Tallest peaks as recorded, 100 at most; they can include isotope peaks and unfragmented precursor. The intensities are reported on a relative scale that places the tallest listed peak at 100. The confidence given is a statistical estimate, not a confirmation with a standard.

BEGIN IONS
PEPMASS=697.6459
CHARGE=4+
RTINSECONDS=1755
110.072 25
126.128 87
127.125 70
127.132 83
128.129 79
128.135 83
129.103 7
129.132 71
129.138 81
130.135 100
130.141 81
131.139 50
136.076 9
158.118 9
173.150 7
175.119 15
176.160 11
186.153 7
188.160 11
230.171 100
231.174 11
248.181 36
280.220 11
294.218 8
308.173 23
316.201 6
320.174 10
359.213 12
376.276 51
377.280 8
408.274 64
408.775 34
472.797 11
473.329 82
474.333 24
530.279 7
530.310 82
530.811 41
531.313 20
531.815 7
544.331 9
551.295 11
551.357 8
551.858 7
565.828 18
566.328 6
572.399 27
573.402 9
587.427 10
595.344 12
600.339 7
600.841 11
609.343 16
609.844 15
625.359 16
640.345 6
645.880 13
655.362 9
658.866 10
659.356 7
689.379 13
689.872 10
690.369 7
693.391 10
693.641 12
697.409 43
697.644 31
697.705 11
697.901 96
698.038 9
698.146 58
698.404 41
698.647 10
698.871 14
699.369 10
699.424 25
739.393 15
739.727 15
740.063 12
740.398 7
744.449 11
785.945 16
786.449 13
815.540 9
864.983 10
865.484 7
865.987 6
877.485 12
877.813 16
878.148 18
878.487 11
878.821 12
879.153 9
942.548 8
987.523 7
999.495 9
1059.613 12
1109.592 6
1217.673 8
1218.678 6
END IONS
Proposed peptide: (tmt)-K(tmt)LDEDASPNEEK(tmt)GDVPK(tmt)
Assignment confidence: 0.99
Elemental formula: C110[13C]16H207N25[15N]4O40
Precursor error: +2.6 ppm
Intensity explained: 75%
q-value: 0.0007
Taxon: Mus musculus
Residues the ladder does not order: L2-D3, P8-E11, G13-D14
Marked peaks: 126.13 = tag reporter | 127.13 = tag reporter | 127.13 = tag reporter | 128.13 = tag reporter | 128.14 = tag reporter | 129.13 = tag reporter | 129.14 = tag reporter | 130.14 = tag reporter | 130.14 = tag reporter | 131.14 = tag reporter | 230.17 = whole tag | 231.17 = whole tag iso1 | 294.22 = b1++ | 376.28 = y1 | 377.28 = y1 iso1 | 408.27 = b3++ | 408.78 = b3++ iso1 | 472.80 = b4++ | 473.33 = y2 | 474.33 = y2 iso1 | 530.31 = b5++ | 530.81 = b5++ iso1 | 531.31 = b5++ iso2 | 531.82 = b5++ iso3 | 544.33 = internal-EK(tmt)G | 551.36 = y6++ | 551.86 = y6++ iso1 | 565.83 = b6++ | 566.33 = b6++ iso1 | 572.40 = y3 | 573.40 = y3 iso1 | 587.43 = b1 | 600.34 = b7-H2O++ | 609.34 = b7++ | 609.84 = b7++ iso1 | 659.36 = internal-EK(tmt)GD | 693.39 = precursor-NH3++++ | 693.64 = precursor-NH3++++ iso1 | 697.64 = precursor++++ | 697.90 = precursor++++ iso1 | 698.15 = precursor++++ iso2 | 739.39 = b14+++ | 739.73 = b14+++ iso1 | 740.06 = b14+++ iso2 | 740.40 = b14+++ iso3 | 744.45 = y5 | 785.95 = y10++ | 786.45 = y10++ iso1 | 815.54 = b3 | 864.98 = y12++ | 865.48 = y12++ iso1 | 865.99 = y12++ iso2 | 1059.61 = b5 | 1217.67 = b7 | 1218.68 = b7 iso1

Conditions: Species of origin: Mus musculus. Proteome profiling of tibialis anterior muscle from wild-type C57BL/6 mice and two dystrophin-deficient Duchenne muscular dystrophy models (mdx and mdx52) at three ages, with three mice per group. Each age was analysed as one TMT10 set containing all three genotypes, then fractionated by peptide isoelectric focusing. Experimental condition: strain: C57BL/6 background; material: tibialis anterior muscle; health: mixed: healthy and Duchenne muscular dystrophy models; time: 80 weeks of age; multiplexed genotypes: wild type, mdx, mdx52 (3 mice each); fraction: IEF fraction 39. Digestion protease: trypsin. Acquisition: HCD on Q Exactive.